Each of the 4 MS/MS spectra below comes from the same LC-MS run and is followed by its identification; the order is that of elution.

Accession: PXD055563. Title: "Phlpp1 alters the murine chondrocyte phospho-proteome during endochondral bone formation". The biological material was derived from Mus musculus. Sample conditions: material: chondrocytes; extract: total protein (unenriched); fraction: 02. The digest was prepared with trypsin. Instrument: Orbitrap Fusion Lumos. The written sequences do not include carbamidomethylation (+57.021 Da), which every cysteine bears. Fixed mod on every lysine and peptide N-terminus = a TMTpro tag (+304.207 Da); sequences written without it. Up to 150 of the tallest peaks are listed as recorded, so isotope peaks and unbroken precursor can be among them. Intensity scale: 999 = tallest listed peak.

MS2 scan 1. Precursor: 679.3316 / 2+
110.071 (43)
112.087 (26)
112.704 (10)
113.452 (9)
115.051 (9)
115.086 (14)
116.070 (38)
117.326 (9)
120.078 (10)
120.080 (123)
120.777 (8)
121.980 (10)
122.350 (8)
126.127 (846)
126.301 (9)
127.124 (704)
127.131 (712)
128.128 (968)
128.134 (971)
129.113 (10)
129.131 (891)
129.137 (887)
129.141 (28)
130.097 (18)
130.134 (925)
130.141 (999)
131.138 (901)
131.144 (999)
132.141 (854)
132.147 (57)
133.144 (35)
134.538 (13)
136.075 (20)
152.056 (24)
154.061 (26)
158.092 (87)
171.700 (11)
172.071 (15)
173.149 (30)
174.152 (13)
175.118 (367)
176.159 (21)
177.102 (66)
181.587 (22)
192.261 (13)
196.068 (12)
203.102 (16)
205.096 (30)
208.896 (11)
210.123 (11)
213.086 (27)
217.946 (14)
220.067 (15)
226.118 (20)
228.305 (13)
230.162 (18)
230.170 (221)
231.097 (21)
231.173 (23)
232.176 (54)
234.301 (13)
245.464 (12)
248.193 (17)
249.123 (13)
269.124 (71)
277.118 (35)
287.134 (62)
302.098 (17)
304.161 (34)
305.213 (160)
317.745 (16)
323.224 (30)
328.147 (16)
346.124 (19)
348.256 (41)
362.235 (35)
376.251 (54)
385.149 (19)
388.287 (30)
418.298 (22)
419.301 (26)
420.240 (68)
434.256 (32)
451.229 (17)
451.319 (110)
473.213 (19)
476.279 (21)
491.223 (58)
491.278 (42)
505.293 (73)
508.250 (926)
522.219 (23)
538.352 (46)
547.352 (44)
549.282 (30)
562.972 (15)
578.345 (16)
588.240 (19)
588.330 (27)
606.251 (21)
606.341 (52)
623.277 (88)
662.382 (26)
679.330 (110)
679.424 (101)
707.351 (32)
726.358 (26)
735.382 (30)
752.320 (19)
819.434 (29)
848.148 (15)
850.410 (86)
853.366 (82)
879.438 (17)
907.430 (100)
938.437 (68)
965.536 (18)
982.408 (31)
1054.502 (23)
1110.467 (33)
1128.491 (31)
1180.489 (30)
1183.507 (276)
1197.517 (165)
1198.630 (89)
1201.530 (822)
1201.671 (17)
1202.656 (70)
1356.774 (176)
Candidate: AETEDGFER
Estimated confidence: 0.99
Other candidates: none
Molecular formula: C51[13C]7H89N13[15N]2O22; Bond coverage: 8 of 8; Protein: Polyprenol dehydrogenase (Dhrsx, Q8VBZ0); Measured neutral mass: 1356.649 Da; Order not fixed by the main ion series: none
Fragment ions: immonium R-NH3 = 112.087 | immonium F = 120.080 | reporter ion = 126.127 | reporter ion = 127.124 | reporter ion = 127.131 | reporter ion = 128.128 | reporter ion = 128.134 | immonium R = 129.113 | reporter ion = 129.131 | reporter ion = 129.137 | reporter ion = 129.141 | reporter ion = 130.134 | reporter ion = 130.141 | reporter ion = 131.138 | reporter ion = 131.144 | reporter ion = 132.141 | reporter ion = 132.147 | reporter ion = 133.144 | y1-NH3+ = 158.092 | y1+ = 175.118 | y2-NH3+ = 287.134 | EDG internal = 302.098 | y2+ = 304.161 | cleaved tag = 305.213 | TED internal = 346.124 | a1+ = 348.256 | b1+ = 376.251 | y3+ = 451.229 | y4-NH3+ = 491.223 | b2+ = 505.293 | y4+ = 508.250 | a3+ = 578.345 | b3-H2O+ = 588.330 | y5-NH3+ = 606.251 | b3+ = 606.341 | y5+ = 623.277 | precursor++ = 679.330 | b4+ = 735.382 | y6+ = 752.320 | b5+ = 850.410 | y7+ = 853.366 | a6+ = 879.438 | b6+ = 907.430 | y8+ = 982.408 | b7+ = 1054.502

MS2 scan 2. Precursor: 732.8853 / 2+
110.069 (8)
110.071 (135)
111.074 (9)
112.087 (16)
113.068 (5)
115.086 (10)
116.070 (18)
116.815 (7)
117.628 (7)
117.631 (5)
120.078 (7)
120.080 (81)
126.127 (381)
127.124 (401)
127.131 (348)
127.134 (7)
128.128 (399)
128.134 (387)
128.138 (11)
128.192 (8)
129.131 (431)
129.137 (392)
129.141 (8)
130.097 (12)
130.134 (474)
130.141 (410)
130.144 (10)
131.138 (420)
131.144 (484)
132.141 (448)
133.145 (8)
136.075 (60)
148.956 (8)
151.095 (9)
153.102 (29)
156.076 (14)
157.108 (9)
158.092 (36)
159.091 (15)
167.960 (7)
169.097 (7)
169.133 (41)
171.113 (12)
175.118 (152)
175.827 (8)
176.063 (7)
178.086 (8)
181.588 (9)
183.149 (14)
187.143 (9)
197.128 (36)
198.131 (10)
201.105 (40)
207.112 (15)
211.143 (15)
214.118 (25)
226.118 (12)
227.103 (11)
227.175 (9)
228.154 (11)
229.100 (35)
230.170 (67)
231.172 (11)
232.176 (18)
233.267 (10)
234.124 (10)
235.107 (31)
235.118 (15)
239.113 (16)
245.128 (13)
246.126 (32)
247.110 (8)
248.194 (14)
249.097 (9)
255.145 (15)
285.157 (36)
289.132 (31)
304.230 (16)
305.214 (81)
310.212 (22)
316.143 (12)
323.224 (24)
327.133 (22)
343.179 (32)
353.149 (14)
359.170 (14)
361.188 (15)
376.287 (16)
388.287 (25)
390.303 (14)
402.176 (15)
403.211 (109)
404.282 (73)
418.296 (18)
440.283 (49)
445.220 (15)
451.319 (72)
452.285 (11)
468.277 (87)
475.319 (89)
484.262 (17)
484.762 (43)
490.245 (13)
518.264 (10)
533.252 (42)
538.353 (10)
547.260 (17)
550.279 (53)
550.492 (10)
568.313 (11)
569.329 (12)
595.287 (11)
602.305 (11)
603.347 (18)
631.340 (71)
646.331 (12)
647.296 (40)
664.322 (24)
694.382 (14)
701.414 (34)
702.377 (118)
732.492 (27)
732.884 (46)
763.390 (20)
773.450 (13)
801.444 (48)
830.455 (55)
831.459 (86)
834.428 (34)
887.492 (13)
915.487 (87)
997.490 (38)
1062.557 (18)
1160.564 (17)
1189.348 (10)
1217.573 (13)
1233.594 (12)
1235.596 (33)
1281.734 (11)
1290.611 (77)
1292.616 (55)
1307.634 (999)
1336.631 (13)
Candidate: YYAVNFPMR
Estimated confidence: 0.99
Other candidates: none
Molecular formula: C63[13C]7H102N14[15N]2O16S; Bond coverage: 7 of 8; Protein: Histone deacetylase 2 (Hdac2, P70288); Measured neutral mass: 1463.756 Da; Order not fixed by the main ion series: P7-M8
Fragment ions: immonium R-NH3 = 112.087 | immonium F = 120.080 | reporter ion = 126.127 | reporter ion = 127.124 | reporter ion = 127.131 | reporter ion = 127.134 | reporter ion = 128.128 | reporter ion = 128.134 | reporter ion = 128.138 | reporter ion = 129.131 | reporter ion = 129.137 | reporter ion = 129.141 | reporter ion = 130.134 | reporter ion = 130.141 | reporter ion = 130.144 | reporter ion = 131.138 | reporter ion = 131.144 | reporter ion = 132.141 | reporter ion = 133.145 | immonium Y = 136.075 | y1-H2O+ = 157.108 | y1-NH3+ = 158.092 | y1+ = 175.118 | AVN internal = 285.157 | y2-NH3+ = 289.132 | cleaved tag = 305.214 | NFP internal = 359.170 | VNF internal = 361.188 | y3+ = 403.211 | a1+ = 440.283 | b1+ = 468.277 | y4-NH3+ = 533.252 | y4+ = 550.279 | a2+ = 603.347 | b2+ = 631.340 | y5-NH3+ = 647.296 | y5+ = 664.322 | b3+ = 702.377 | precursor++ = 732.884 | y6+ = 763.390 | a4+ = 773.450 | b4+ = 801.444 | y7+ = 834.428 | a5+ = 887.492 | b5+ = 915.487 | y8+ = 997.490 | b6+ = 1062.557

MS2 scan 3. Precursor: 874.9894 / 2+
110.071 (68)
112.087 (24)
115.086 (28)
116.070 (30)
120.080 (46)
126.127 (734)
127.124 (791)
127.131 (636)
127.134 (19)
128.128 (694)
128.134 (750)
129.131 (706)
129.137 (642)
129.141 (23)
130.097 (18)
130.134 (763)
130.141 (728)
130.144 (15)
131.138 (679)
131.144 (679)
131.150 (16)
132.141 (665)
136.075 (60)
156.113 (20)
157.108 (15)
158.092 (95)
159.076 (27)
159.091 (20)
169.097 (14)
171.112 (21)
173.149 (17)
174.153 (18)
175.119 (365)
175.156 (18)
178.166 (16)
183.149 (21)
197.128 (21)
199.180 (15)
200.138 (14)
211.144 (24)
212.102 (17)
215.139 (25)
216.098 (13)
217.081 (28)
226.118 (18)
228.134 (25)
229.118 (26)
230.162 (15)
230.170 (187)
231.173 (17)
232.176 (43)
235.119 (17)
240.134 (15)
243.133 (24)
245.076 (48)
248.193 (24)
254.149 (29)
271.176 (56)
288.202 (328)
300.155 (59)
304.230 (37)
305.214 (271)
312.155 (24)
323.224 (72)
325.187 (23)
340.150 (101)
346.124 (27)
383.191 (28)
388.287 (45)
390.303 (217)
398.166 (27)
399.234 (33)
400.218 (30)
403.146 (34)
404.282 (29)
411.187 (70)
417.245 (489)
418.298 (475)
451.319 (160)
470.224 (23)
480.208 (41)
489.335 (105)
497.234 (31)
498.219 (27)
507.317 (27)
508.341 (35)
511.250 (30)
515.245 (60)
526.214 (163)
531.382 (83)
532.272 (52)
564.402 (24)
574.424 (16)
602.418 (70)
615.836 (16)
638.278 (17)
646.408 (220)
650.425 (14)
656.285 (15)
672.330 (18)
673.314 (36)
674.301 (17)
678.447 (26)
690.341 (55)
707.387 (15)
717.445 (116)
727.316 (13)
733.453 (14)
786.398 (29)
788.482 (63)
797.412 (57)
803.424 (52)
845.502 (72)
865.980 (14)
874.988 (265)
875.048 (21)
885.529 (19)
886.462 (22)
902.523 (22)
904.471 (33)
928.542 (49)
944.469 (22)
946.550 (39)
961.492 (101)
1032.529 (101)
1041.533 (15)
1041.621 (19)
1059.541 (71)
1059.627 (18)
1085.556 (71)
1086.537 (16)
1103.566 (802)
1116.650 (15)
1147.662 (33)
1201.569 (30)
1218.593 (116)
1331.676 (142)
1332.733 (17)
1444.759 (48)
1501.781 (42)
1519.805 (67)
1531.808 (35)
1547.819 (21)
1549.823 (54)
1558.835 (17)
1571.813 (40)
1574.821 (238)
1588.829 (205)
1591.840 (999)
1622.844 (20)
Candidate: LIDAAGTLGTDELR
Estimated confidence: 0.99
Other candidates: none
Molecular formula: C69[13C]7H130N18[15N]2O26; Bond coverage: 13 of 13; Protein: Ribosomal biogenesis protein LAS1L (Las1l, A2BE28); Measured neutral mass: 1747.964 Da; Order not fixed by the main ion series: none
Fragment ions: immonium R-NH3 = 112.087 | reporter ion = 126.127 | reporter ion = 127.124 | reporter ion = 127.131 | reporter ion = 127.134 | reporter ion = 128.128 | reporter ion = 128.134 | reporter ion = 129.131 | reporter ion = 129.137 | reporter ion = 129.141 | reporter ion = 130.134 | reporter ion = 130.141 | reporter ion = 130.144 | reporter ion = 131.138 | reporter ion = 131.144 | reporter ion = 131.150 | reporter ion = 132.141 | y1-H2O+ = 157.108 | y1-NH3+ = 158.092 | GT internal = 159.076 | LG internal = 171.112 | y1+ = 175.119 | TL-H2O internal = 197.128 | TL internal = 215.139 | TD internal = 217.081 | ID internal = 229.118 | EL internal = 243.133 | DE internal = 245.076 | y2-NH3+ = 271.176 | y2+ = 288.202 | IDA internal = 300.155 | cleaved tag = 305.214 | TDE internal = 346.124 | a1+ = 390.303 | y3-H2O+ = 399.234 | y3-NH3+ = 400.218 | GTDE internal = 403.146 | y3+ = 417.245 | b1+ = 418.298 | y4-NH3+ = 515.245 | b2+ = 531.382 | y4+ = 532.272 | b3+ = 646.408 | y6-H2O+ = 672.330 | y6-NH3+ = 673.314 | y6+ = 690.341 | b4+ = 717.445 | y7-NH3+ = 786.398 | b5+ = 788.482 | y7+ = 803.424 | b6+ = 845.502 | precursor-H2O++ = 865.980 | precursor++ = 874.988 | y8-H2O+ = 886.462 | y8+ = 904.471 | b7-H2O+ = 928.542 | y9-NH3+ = 944.469 | b7+ = 946.550 | y9+ = 961.492 | y10+ = 1032.529 | b8-H2O+ = 1041.621 | b8+ = 1059.627 | y11-H2O+ = 1085.556 | y11-NH3+ = 1086.537 | y11+ = 1103.566 | b9+ = 1116.650 | y12-NH3+ = 1201.569 | y12+ = 1218.593 | y13+ = 1331.676 | b11+ = 1332.733

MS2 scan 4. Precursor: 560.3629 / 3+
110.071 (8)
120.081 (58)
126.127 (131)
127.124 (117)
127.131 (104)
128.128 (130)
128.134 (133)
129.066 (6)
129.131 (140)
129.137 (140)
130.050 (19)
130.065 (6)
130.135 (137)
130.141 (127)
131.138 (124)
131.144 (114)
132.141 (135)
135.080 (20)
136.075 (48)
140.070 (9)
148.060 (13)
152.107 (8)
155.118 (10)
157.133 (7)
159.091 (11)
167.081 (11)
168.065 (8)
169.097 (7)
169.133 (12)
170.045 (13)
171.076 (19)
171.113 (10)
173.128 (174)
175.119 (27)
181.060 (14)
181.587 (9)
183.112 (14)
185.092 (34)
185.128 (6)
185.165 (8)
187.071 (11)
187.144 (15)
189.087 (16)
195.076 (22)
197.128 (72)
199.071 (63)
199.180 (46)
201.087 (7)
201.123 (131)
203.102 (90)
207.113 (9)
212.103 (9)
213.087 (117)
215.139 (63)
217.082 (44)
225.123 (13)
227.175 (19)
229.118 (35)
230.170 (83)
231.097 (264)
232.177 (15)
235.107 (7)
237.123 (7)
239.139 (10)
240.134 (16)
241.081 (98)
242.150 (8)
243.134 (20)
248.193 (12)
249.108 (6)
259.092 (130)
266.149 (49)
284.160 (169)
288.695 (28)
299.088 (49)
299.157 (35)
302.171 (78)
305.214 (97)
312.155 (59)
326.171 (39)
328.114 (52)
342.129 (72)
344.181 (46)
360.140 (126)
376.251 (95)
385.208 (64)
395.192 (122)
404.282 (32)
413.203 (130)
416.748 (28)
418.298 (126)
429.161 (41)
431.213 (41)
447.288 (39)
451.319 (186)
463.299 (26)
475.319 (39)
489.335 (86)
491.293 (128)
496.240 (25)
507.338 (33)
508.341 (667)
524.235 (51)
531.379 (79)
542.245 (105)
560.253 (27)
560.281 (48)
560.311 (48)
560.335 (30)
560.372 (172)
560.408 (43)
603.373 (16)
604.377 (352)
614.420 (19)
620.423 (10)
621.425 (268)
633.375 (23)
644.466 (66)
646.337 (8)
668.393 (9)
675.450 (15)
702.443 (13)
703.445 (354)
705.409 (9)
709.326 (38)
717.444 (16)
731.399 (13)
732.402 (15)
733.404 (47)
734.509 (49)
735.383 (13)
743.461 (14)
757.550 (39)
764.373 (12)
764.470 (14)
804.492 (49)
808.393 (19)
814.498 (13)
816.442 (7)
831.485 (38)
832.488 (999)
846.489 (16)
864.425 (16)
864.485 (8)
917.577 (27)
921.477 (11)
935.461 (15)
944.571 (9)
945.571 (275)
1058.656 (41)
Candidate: WLVEILLGK
Estimated confidence: 0.99
Other candidates: none
Molecular formula: C69[13C]14H137N13[15N]4O18; Bond coverage: 8 of 8; Protein: Type 2 lactosamine alpha-2,3-sialyltransferase (St3gal6, Q8VIB3); Measured neutral mass: 1678.067 Da; Order not fixed by the main ion series: none
Fragment ions: reporter ion = 126.127 | reporter ion = 127.124 | reporter ion = 127.131 | reporter ion = 128.128 | reporter ion = 128.134 | reporter ion = 129.131 | reporter ion = 129.137 | reporter ion = 130.135 | reporter ion = 130.141 | reporter ion = 131.138 | reporter ion = 131.144 | reporter ion = 132.141 | immonium W = 159.091 | LG internal = 171.113 | IL-CO internal = 199.180 | VE-CO internal = 201.123 | EI-CO internal = 215.139 | EI-H2O internal = 225.123 | IL internal = 227.175 | VE internal = 229.118 | EI internal = 243.134 | cleaved tag = 305.214 | y1+ = 451.319 | a1+ = 463.299 | b1+ = 491.293 | y2+ = 508.341 | b2+ = 604.377 | y3+ = 621.425 | a3+ = 675.450 | b3+ = 703.445 | y4+ = 734.509 | a4+ = 804.492 | b4+ = 832.488 | a5+ = 917.577 | b5+ = 945.571 | b6+ = 1058.656